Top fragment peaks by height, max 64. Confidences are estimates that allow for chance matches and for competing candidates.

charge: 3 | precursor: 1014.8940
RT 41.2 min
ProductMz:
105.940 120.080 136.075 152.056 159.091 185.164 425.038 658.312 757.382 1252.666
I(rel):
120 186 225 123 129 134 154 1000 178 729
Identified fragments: {"a2": 185.164, "y6": 658.312, "y7": 757.382, "y12": 1252.666}
Shortlist:
- VIPVADKPADENTLITLPLTALVPDNQGK 0.60

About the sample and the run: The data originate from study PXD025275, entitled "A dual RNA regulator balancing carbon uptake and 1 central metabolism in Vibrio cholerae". The biological source of the sample is Vibrio cholerae O1 biovar El Tor str. N16961. Recorded for this sample: material: cell lysate immunoprecipitate; genotype: wild type with SPA-tagged vcdP over-expression plasmid; treatment: anti-FLAG pull-down; medium: LB; time: mid-log phase. enzyme=trypsin. MS/MS on Q Exactive Plus, fragmentation by HCD.